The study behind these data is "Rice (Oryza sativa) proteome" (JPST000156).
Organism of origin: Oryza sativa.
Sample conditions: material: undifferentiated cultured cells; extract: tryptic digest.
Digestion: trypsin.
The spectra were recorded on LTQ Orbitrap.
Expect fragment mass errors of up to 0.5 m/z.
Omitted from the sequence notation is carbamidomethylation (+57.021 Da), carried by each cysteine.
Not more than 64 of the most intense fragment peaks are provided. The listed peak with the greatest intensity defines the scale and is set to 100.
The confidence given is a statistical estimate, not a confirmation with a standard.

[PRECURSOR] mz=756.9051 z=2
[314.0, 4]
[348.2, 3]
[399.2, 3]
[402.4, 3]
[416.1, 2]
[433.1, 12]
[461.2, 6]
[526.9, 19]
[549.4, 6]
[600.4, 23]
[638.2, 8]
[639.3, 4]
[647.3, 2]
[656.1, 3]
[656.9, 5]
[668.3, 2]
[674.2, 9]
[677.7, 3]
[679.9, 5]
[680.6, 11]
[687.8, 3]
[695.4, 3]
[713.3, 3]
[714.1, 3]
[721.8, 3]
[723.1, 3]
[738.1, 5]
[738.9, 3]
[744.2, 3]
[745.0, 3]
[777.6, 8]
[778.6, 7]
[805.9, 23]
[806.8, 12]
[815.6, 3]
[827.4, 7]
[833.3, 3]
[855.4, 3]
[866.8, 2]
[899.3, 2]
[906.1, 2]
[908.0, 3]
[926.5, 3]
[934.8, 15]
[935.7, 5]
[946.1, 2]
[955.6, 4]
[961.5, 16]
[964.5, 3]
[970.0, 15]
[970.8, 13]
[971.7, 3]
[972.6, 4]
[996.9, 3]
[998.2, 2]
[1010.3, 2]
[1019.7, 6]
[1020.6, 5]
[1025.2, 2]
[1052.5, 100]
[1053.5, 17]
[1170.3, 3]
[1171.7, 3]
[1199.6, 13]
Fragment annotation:
- y3, 402.4
- a4, 433.1
- b4, 461.2
- y8 2+, 526.9
- y4, 549.4
- y9 2+, 600.4
- b6-H2O, 668.3
- y5, 680.6
- b7-H2O, 815.6
- y6, 827.4
- b7, 833.3
- y7, 955.6
- b8, 964.5
- y8, 1052.5
- y8 13C, 1053.5
- y9, 1199.6
Shortlist:
#1 LSIFPQFMFNLR | 0.99
Molecular formula: C73H109N17O16S
Share of listed intensity explained: 48%
Bond coverage: 7 of 11
Residues whose order the peaks leave open: L1-I3, N10-R12